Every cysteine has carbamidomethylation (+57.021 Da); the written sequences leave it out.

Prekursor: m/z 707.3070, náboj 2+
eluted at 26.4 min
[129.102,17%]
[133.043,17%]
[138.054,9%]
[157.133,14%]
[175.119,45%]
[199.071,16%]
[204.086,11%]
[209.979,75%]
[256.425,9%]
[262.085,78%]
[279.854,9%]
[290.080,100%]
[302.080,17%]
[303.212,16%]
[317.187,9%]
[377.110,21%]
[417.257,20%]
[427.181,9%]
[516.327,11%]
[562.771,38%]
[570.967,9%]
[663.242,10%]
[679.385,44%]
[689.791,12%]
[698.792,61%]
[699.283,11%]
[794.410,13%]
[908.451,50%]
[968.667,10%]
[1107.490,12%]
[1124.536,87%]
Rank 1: CESENDYVNKR (almost certain, 99%)
PTMs: only the fixed ones
Chemical formula: C56H88N18O23S
Error: +0.3 ppm
From protein: Proline iminopeptidase (BSQ49_01000, A0A3Q8CXV6)
Protein positions: 164-174
Stretches of unproven order: C1-E2
Fragment annotation: y1 = 175.119; y2 = 303.212; y3 = 417.257; y4 = 516.327; y5 = 679.385; y6 = 794.410; y7 = 908.451; y9 = 1124.536; y9²⁺ = 562.771; b2 = 290.080; b3 = 377.110; y9-NH3 = 1107.490; a1 = 133.043; a2 = 262.085; precursor-NH3²⁺ = 698.792

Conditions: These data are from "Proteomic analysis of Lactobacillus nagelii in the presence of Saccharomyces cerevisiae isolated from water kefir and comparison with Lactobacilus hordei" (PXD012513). Proteolysis was carried out with trypsin. Fragmentation was carried out by HCD, with Q Exactive HF as the instrument.